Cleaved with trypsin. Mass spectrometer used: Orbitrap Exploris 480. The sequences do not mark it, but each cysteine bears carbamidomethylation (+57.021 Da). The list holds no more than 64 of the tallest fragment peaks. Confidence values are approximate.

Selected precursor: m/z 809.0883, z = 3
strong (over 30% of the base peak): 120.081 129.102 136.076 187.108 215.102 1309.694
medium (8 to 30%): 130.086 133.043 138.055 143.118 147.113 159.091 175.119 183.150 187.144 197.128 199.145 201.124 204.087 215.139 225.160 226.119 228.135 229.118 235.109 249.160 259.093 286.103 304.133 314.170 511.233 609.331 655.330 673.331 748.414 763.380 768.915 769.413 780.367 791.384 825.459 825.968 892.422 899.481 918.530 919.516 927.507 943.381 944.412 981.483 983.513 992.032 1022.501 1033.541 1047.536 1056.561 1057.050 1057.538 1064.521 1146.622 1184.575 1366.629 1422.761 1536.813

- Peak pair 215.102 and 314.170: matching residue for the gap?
  Gap of 99.068 observed, consistent with residue mass 99.068 for valine (V).

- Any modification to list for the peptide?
  No modification to report.

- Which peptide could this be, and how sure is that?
  VDVEEGFINIYLDGLKKDETK
P(correct): 0.99
Other contenders: none

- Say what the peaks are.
  120.081 -> imm F, 129.102 -> y1-H2O+, 130.086 -> y1-NH3+, 136.076 -> imm Y, 147.113 -> y1+, 187.108 -> a2+, 201.124 -> int. VE-CO, 215.102 -> b2+, 228.135 -> int. IN, 229.118 -> int. VE, 259.093 -> int. EE, 314.170 -> b3+, 748.414 -> y6+, 768.915 -> y13++, 769.413 -> y13++ isotope, 825.459 -> y14++, 825.968 -> y14++ isotope, 918.530 -> y8+, 927.507 -> y16++, 983.513 -> y17-NH3++, 992.032 -> y17++, 1033.541 -> y9+, 1047.536 -> y18-H2O++, 1056.561 -> y18++, 1146.622 -> y10+, 1309.694 -> y11+, 1422.761 -> y12+, 1536.813 -> y13+

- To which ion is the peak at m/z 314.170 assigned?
  Ion b3+ is the peak at m/z 314.170: the first 3 residues (VDV), charge 1+.

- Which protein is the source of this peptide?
  Alpha-2-macroglobulin (LOC127362918, A0A8P4G962), residues 1437 to 1457.

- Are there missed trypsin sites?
  2 in total, after K16 and K17.

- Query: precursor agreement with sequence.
  The m/z should be 809.0881 in theory, so the error is +0.3 ppm.